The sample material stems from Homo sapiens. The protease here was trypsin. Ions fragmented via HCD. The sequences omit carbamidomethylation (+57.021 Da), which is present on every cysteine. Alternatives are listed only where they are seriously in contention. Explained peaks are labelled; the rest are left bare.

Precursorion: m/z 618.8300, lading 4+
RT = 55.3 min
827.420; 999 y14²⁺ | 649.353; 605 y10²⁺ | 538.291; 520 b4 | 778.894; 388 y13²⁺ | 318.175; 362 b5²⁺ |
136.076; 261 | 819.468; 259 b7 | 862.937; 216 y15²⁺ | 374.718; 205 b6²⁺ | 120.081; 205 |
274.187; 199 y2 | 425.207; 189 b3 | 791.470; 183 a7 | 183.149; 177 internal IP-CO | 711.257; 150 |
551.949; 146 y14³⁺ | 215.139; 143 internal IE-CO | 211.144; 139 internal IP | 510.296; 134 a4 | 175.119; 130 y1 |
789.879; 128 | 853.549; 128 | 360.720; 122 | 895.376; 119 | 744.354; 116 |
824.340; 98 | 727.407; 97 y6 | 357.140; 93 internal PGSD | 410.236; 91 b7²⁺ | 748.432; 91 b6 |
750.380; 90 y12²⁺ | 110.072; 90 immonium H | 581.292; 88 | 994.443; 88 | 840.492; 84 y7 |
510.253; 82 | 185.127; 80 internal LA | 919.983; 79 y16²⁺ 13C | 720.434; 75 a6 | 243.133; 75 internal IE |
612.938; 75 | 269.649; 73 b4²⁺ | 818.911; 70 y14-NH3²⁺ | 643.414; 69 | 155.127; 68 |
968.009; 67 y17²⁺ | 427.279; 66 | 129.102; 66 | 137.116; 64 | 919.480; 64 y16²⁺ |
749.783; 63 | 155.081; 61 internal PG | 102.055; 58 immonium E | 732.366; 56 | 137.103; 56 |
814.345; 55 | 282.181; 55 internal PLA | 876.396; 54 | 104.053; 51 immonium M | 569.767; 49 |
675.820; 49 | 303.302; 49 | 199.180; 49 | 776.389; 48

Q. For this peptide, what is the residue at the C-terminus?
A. Arginine, i.e. R.

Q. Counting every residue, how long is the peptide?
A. A total of 21 residues.

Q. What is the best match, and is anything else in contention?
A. MRHIPLAPGSDWRDLPNIEVR
Certainty: confident, 99%

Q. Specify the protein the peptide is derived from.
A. DNA (cytosine-5)-methyltransferase 1 (DNMT1, P26358), residues 1425 to 1445.